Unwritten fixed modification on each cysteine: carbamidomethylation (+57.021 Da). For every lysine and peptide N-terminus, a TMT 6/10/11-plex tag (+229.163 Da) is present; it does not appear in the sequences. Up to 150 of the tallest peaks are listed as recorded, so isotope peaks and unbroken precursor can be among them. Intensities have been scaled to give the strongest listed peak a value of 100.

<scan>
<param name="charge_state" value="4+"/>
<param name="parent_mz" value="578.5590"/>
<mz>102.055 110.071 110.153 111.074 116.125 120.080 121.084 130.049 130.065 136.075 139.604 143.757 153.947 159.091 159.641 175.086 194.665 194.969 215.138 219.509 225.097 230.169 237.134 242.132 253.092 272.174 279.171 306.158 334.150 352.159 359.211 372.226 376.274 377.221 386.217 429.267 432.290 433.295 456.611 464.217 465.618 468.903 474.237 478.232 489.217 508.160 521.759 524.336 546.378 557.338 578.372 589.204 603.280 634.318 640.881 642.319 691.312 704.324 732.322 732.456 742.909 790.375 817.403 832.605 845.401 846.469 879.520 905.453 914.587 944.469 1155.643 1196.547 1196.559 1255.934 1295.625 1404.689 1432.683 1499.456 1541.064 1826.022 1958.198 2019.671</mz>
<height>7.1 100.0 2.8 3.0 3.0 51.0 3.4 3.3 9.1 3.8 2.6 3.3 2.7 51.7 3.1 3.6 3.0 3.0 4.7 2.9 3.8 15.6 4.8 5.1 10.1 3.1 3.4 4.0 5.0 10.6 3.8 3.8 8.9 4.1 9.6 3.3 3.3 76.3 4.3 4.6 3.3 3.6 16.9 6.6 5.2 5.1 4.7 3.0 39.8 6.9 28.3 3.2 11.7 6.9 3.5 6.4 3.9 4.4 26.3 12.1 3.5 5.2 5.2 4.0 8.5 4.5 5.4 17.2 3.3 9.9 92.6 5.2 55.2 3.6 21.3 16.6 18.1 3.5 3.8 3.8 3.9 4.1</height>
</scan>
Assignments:
- 102.055: imm(E)
- 110.071: imm(H)
- 111.074: imm(H) iso1
- 120.080: imm(F)
- 121.084: imm(F) iso1
- 159.091: imm(W)
- 225.097: internal-HD-CO
- 230.169: cleaved tag
- 237.134: internal-VH
- 253.092: internal-HD
- 306.158: internal-FW-CO
- 334.150: internal-FW
- 352.159: internal-VHD
- 359.211: b1
- 376.274: y1
- 433.295: y2
- 474.237: b2
- 478.232: b10^3
- 489.217: internal-HDVH
- 546.378: y3
- 603.280: b3
- 704.324: a4
- 732.322: b4
- 732.456: y4
- 790.375: b11^2
- 845.401: b5
- 879.520: y5
- 944.469: b6
- 1196.559: b8
- 1295.625: b9
- 1404.689: a10
- 1432.683: b10
Proposed sequence: EN(deam)EELVHDVHFWIGK
ID confidence: almost certain
Calculated monoisotopic mass: 2310.2050 Da; Intensity explained: 65%; Bond coverage: 13 of 14; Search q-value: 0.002; Organism: Nematostella vectensis; Neutral mass: 2310.207 Da; Stretches of unproven order: H7-D8

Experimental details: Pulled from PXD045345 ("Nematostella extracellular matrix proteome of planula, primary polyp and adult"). The sample analysed here came from Nematostella vectensis. Sample details: material: decellularized mesoglea (extracellular matrix). The proteins had been digested by trypsin. The spectra were recorded on Q Exactive.